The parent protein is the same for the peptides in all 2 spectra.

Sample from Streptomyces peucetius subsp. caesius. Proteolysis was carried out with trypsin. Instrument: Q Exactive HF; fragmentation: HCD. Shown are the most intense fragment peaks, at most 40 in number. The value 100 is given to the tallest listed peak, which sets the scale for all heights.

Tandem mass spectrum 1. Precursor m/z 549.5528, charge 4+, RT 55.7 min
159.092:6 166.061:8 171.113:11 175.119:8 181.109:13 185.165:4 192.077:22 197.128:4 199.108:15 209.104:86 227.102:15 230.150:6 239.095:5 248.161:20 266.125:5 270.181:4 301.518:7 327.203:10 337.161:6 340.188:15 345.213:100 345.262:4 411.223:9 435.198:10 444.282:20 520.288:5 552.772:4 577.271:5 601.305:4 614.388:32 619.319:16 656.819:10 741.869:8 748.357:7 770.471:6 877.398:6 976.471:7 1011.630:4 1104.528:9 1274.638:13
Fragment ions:
y2 248.16
y3 345.21
y4 444.28
y6 614.39
y8 770.47
y10 1011.63
b2 209.10
b4 435.20
b6 619.32
b7 748.36
b8 877.40
b9 976.47
b12 2+ 656.82
b14 2+ 741.87
y2-H2O 230.15
y3-H2O 327.20
y5-H2O 2+ 270.18
b6-H2O 601.31
a2 181.11
int(VA) 171.11
int(VP) 197.13
int(PT) 199.11
int(PE) 227.10
int(HQ) 266.13
int(AHQ) 337.16
int(PEL) 340.19
int(PELA) 411.22
Plausible peptides:
#1 AHPELAEEVAHQLGVGLVPTK - high

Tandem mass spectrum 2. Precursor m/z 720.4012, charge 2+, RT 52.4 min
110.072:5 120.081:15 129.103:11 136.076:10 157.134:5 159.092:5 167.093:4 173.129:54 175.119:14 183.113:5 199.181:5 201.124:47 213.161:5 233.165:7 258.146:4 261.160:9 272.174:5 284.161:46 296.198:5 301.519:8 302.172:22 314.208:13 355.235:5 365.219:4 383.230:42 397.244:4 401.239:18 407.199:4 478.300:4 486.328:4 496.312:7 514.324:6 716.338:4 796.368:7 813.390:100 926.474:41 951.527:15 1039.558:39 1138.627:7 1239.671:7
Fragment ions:
y1 175.12
y6 716.34
y7 813.39
y7 2+ 407.20
y8 926.47
y9 1039.56
y10 1138.63
y11 1239.67
b2 201.12
b3 302.17
b4 401.24
b5 514.32
y7-NH3 796.37
b2-H2O 183.11
b3-H2O 284.16
b4-H2O 383.23
b5-H2O 496.31
a2 173.13
a5 486.33
int(VI) 213.16
int(ITV-H2O) 296.20
int(ITV) 314.21
imm(Y) 136.08
Plausible peptides:
#1 SITVIIPSYGYAR - high

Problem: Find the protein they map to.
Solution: Ribose-phosphate pyrophosphokinase (prs, A0ABY6I6D7).

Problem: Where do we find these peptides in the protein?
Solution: AHPELAEEVAHQLGVGLVPTK (19-39), SITVIIPSYGYAR (92-104).

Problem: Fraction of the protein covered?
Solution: 34/325 residues (10%).